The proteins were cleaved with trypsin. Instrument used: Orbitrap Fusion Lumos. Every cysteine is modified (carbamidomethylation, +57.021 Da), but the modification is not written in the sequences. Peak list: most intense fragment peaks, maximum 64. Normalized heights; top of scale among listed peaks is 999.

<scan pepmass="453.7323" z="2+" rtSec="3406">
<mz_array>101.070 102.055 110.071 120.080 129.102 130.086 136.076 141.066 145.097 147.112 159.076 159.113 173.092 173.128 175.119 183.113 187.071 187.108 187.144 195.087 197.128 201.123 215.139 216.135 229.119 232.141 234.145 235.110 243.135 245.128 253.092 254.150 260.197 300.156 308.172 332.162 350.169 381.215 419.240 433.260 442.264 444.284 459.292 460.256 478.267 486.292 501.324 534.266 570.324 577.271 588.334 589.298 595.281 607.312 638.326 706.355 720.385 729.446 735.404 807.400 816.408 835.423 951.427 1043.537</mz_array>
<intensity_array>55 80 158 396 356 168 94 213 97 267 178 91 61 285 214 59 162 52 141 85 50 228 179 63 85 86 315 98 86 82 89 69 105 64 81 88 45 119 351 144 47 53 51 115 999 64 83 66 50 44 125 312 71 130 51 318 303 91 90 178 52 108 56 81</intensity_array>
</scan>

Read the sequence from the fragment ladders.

Charge 2+ and m/z 453.7323 put the neutral mass of the precursor at 905.450 Da.

y series, C-terminal end first, starting from the mass of water plus a proton (19.018):
y1 147.112: +128.094 = K
y2 234.145: +87.033 = S
y3 381.215: +147.070 = F
y4 478.267: +97.052 = P
y5 607.312: +129.045 = E
y6 720.385: +113.073 = L/I
y7 835.423: +115.038 = D
Step from the final y ion to the whole peptide (MH+): 71.03 = A

b series from the N-terminal end, starting value H+ (1.007):
b? 187.071: +186.064 = a gap that could be W, or A + D, or E + G
b? 300.156: +113.085 = L/I

The peptide in the match is ADLEPFSK, at 905.449 Da by calculation. The ladders do not distinguish L from I.

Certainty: 0.99
Ion assignments:
147.112 → y1 +K
234.145 → y2 +S
381.215 → y3 +F
478.267 → y4 +P
607.312 → y5 +E
720.385 → y6 +L
835.423 → y7 +D
187.071 → b2 +AD
300.156 → b3 +L
129.102 → y1-H2O
130.086 → y1-NH3
216.135 → y2-H2O
460.256 → y4-H2O
589.298 → y5-H2O
159.076 → a2
201.123 → int DL-CO
215.139 → int LE-CO
229.119 → int DL
235.110 → int FS
243.135 → int LE
245.128 → int PF
332.162 → int PFS
102.055 → Imm-E
120.080 → Imm-F